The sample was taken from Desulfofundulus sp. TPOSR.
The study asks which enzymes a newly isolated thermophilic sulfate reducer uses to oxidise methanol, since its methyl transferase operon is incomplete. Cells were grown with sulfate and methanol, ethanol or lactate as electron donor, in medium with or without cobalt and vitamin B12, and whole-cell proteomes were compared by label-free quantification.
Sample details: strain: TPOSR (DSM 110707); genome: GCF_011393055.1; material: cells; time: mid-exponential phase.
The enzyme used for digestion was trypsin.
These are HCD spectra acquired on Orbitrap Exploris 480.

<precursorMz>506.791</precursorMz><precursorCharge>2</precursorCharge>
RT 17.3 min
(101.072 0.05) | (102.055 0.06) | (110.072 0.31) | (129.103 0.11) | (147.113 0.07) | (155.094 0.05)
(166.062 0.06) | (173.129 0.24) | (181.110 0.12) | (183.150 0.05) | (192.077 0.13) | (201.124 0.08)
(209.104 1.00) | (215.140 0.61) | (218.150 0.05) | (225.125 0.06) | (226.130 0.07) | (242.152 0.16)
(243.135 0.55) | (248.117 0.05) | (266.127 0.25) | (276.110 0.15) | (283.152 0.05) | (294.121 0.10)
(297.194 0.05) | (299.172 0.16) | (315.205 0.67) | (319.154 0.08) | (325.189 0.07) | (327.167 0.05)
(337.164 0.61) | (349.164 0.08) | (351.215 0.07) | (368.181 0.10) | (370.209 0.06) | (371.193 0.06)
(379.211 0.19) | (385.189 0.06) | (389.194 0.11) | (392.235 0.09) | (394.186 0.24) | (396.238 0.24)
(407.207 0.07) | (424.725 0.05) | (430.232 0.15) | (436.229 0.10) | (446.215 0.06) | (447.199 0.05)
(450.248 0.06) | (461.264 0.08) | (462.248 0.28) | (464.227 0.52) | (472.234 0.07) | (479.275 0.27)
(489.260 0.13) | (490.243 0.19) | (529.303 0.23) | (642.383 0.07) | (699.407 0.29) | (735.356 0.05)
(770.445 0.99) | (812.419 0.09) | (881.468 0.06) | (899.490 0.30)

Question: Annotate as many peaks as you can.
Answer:
y1	147.113
y2	218.150
y3	315.205
y4	430.232
y5	529.303
y6	642.383
y7	699.407
y8	770.445
y9	899.490
y9(2+)	450.248
b2	243.135
b4	371.193
y1-H2O	129.103
y2-NH3	201.124
y3-H2O	297.194
b2-H2O	225.125
a2	215.140
internal-AGI	242.152
Imm-E	102.055

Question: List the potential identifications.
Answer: IEAGIVDPAK (secure)

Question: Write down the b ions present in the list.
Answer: b2 and b4.

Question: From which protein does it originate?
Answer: Chaperonin GroEL (groL, A0A6N7INE3, Desulfofundulus thermobenzoicus), residues 488 to 497 (other genes whose proteins hold it: 1).